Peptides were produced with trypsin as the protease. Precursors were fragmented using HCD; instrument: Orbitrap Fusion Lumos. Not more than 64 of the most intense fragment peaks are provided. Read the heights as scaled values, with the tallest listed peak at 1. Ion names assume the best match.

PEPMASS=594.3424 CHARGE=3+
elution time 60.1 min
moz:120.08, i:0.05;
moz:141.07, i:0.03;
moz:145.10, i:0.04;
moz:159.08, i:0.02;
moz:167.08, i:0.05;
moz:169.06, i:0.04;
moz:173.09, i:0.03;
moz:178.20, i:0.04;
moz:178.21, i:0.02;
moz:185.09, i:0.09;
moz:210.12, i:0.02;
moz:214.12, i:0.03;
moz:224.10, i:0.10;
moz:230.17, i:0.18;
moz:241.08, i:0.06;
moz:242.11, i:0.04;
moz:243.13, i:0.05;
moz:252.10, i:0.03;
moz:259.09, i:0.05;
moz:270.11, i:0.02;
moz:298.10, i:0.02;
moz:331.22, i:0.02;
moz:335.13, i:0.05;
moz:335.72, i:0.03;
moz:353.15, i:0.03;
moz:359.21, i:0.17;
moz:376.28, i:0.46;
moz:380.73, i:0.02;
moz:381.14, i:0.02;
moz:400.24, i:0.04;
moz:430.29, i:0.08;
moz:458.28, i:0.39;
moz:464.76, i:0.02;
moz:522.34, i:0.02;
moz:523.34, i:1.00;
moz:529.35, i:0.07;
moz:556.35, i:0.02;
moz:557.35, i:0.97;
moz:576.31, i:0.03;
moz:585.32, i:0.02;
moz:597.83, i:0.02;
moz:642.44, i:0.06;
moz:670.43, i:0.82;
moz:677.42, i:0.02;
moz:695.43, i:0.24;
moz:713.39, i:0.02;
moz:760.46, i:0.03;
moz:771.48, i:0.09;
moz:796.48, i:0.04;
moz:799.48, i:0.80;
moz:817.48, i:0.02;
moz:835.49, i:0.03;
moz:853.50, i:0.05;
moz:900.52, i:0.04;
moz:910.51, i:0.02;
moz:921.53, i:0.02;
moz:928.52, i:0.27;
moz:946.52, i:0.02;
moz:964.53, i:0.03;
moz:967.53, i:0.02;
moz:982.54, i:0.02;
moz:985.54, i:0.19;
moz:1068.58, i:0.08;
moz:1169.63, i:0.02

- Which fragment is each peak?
  y1 +K[TMT6plex] 376.28, y2 +F 523.34, y4 +TA 695.43, y5 +T 796.48, y6 +G 853.50, y7 +E 982.54, b1 +[TMT6plex]-E 359.21, b2 +V 458.28, b3 +V 557.35, b4 +L 670.43, b5 +E 799.48, b6 +E 928.52, b7 +G 985.54, y4-H2O 677.42, y6-H2O 835.49, y7-H2O 964.53, b6-H2O 910.51, b7-H2O 967.53, b8-H2O 1068.58, b9-H2O 1169.63, a1 331.22, a2 430.29, a3 529.35, a4 642.44, a5 771.48, a6 900.52, int GT-H2O 141.07, int TA-CO 145.10, int GT 159.08, int TA 173.09, int EE-H2O 241.08, int LE 243.13, int EE 259.09, Imm-F 120.08, tag ion 230.17

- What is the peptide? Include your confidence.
    [TMT6plex]-EVVLEEGTTAFK[TMT6plex]	0.99

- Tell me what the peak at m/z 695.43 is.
  The ion y4 accounts for m/z 695.43: the last 4 residues (TAFK), charge 1+.

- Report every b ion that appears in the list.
  b1, b2, b3, b4, b5, b6 and b7.

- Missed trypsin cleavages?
  None.